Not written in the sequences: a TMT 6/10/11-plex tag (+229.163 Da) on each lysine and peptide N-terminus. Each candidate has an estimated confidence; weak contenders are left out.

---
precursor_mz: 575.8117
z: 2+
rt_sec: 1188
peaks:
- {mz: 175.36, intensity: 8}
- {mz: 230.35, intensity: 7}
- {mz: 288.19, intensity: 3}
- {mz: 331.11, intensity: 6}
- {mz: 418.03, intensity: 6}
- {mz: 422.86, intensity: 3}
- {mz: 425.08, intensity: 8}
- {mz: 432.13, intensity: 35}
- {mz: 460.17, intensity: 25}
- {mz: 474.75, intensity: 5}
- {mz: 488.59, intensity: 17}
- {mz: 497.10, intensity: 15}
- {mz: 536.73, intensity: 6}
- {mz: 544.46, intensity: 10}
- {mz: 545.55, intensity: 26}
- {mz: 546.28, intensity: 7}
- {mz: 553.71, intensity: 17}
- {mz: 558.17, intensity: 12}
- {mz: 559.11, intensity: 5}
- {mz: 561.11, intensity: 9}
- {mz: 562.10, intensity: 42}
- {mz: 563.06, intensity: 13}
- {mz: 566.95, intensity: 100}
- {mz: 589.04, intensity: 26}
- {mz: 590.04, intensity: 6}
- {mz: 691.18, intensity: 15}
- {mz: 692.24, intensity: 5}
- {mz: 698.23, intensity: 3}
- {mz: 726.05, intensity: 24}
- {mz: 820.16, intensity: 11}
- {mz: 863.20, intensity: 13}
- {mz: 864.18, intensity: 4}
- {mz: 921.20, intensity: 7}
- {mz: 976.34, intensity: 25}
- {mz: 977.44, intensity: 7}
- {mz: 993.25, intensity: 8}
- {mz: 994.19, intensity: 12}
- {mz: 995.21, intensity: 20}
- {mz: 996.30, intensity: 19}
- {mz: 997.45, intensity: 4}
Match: TEEHHLR
Confidence in the match: 0.99
Mass error: -0.4 ppm | Intensity explained: 67% | Bonds covered: 6 of 6 | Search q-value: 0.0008 | Measured neutral mass: 1149.609 Da | Cleavage: one end was not made by the enzyme | Residues the ladder does not order: none
Matched peaks: 288.19 [y2], 331.11 [b1], 425.08 [y3], 432.13 [a2], 460.17 [b2], 488.59 [b6^2], 561.11 [a3], 562.10 [y4], 563.06 [y4+i], 566.95 [p-18^2], 589.04 [b3], 590.04 [b3+i], 691.18 [y5], 692.24 [y5+i], 698.23 [a4], 726.05 [b4], 820.16 [y6], 863.20 [b5], 864.18 [b5+i], 976.34 [b6], 977.44 [b6+i]

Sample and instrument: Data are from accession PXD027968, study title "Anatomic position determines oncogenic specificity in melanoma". Sampled organism(s): Homo sapiens. The sample: strain: WM3918; material: melanoma cells; genotype: CRKL overexpression; extract: anti-V5 immunoprecipitation; multiplexed groups: V5-tagged CRKL bait (6 replicates) and untagged CRKL control (5 replicates). Digest: trypsin. The instrument was Orbitrap Fusion Lumos, and the fragmentation method was CID. Fragment tolerance: 0.5 m/z.